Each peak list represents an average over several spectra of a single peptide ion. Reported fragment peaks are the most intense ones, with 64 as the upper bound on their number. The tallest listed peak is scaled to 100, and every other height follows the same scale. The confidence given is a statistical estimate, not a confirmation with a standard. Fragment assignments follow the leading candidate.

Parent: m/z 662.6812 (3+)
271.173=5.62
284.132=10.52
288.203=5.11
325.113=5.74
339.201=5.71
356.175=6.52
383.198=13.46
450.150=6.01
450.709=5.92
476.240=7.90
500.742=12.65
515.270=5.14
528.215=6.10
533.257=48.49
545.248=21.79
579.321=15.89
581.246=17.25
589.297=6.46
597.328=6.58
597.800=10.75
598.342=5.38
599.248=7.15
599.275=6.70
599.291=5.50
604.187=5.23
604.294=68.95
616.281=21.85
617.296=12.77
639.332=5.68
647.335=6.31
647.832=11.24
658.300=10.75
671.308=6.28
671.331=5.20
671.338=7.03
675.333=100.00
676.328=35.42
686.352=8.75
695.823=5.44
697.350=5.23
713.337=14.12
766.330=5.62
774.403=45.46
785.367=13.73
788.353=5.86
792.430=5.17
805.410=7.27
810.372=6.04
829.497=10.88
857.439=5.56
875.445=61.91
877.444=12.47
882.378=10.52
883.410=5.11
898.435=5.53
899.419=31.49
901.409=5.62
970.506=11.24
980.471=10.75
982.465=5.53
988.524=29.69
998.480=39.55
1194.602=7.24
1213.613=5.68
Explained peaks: 284.132 internal-PW, 383.198 internal-PWV, 476.240 y4, 528.215 b5-NH3, 533.257 y5, 545.248 b5, 597.328 internal-PWVLT, 599.248 b6-NH3, 604.294 y6, 616.281 b6, 658.300 y7-NH3, 675.333 y7, 676.328 y7 13C, 713.337 b7, 774.403 y8, 857.439 y9-H2O, 875.445 y9, 877.444 y17-H2O(2+), 882.378 b8-NH3, 899.419 b8, 970.506 y10-H2O, 980.471 b9-H2O, 988.524 y10, 998.480 b9, 1194.602 b11-H2O
Interpretation: TLSNEAPWVLTVAAGSVDR [0.99]
Modifications: none | Formula: C87H140N24O29 | Calculated monoisotopic mass: 1985.0218 Da | Matched intensity: 69% | Cleavages seen: 11 of 18

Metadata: Taxonomy: Zea mays. Peptides were fragmented with CID.